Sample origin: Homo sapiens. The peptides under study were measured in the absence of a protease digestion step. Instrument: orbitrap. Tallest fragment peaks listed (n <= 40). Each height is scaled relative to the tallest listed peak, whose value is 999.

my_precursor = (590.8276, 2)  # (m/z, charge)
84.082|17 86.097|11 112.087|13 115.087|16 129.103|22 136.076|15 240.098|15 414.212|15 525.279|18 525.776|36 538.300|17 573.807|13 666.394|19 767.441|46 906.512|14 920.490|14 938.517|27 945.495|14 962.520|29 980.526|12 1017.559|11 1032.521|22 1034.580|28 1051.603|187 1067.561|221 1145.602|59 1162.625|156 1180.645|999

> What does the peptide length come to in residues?
Number of residues: 9.

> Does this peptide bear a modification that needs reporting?
No modification to report.

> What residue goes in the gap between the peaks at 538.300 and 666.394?
They sit 128.094 apart, and that matches lysine (K) (residue mass 128.095).

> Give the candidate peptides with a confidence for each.
EQRTKYRSL, almost certain

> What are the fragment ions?
1180.65 -> p, 1051.60 -> y8, 767.44 -> y6, 962.52 -> b7, 1034.58 -> y8-NH3, 1032.52 -> b8-NH3, 666.39 -> y5, 525.28 -> b8++, 84.08 -> imm. K-NH3, 538.30 -> y4, 240.10 -> b2-H2O, 136.08 -> imm. Y, 414.21 -> b3, 945.50 -> b7-NH3, 906.51 -> y7-NH3, 112.09 -> imm. R-NH3, 86.10 -> imm. L/I

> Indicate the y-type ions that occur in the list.
y4, y5, y6 and y8.

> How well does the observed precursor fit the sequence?
The m/z should be 590.8253 in theory, so the error is +3.9 ppm.